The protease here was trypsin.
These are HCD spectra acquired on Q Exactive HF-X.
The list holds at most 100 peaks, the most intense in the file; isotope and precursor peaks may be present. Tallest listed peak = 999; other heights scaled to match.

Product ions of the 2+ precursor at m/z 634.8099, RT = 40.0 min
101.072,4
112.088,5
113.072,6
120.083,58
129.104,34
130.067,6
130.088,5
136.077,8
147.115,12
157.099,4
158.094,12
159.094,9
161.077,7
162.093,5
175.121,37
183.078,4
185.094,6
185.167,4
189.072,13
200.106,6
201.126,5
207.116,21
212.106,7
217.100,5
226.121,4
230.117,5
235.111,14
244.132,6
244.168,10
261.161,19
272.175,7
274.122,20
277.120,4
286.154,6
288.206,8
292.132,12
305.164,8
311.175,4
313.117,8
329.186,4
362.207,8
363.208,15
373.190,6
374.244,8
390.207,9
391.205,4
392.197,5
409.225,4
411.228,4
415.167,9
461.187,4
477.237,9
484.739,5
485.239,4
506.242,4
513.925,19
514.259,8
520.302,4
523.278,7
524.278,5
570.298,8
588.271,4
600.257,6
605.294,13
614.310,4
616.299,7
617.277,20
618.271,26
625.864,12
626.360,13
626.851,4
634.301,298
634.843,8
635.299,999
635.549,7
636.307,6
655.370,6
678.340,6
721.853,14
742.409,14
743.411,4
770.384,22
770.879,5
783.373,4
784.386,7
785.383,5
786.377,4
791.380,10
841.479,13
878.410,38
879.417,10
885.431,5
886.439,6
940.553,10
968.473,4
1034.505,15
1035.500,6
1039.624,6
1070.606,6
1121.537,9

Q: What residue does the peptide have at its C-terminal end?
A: Lysine (K)

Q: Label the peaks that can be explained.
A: 147.115: y1 +K | 362.207: y3 +SQ | 477.237: y4 +D | 605.294: y5 +Q | 791.380: y6 +W | 878.410: y7 +S | 1034.505: y9 +GV | 1121.537: y10 +S | 235.111: b2 +FS | 292.132: b3 +G | 391.205: b4 +V | 129.104: y1-H2O | 130.088: y1-NH3 | 588.271: y5-NH3 | 217.100: b2-H2O | 274.122: b3-H2O | 373.190: b4-H2O | 207.116: a2 | 363.208: a4 | 226.121: internal SGV-H2O | 244.132: internal SGV | 101.072: imm Q | 120.083: imm F | 159.094: imm W | 879.417: y7 isotope | 1035.500: y9 isotope

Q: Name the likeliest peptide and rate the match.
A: FSGVSWQDSQK [firm, 99%]
Probably mixed in: QTVVVSHFVPR/2 at m/z 634.87, with 175.121: y1 | 230.117: b2 | 272.175: y2 | 329.186: b3 | 742.409: y6 | 841.479: y7 | 940.553: y8 | 1039.624: y9